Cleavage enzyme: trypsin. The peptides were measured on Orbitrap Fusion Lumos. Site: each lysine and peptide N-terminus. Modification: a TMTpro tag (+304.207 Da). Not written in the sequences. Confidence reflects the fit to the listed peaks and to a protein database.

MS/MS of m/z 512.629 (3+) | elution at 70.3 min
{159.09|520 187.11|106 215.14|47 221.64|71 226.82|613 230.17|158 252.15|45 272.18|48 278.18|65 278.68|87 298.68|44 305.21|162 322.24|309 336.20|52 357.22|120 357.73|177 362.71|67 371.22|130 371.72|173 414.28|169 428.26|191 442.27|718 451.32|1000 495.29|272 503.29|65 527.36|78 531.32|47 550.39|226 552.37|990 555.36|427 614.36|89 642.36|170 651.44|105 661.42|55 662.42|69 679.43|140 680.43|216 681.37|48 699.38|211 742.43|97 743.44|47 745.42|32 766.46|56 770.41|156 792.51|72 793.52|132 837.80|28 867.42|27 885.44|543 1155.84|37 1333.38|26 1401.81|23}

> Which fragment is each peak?
451.32 -> y1 +K | 552.37 -> y2 +T | 651.44 -> y3 +V | 766.46 -> y4 +D | 495.29 -> b1 +W[+3.9949] | 642.36 -> b2 +F | 699.38 -> b3 +G | 770.41 -> b4 +A | 885.44 -> b5 +D | 681.37 -> b3-H2O | 614.36 -> a2 | 159.09 -> immonium W | 305.21 -> intact tag

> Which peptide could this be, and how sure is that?
W[+3.9949]FGADVTK - 90%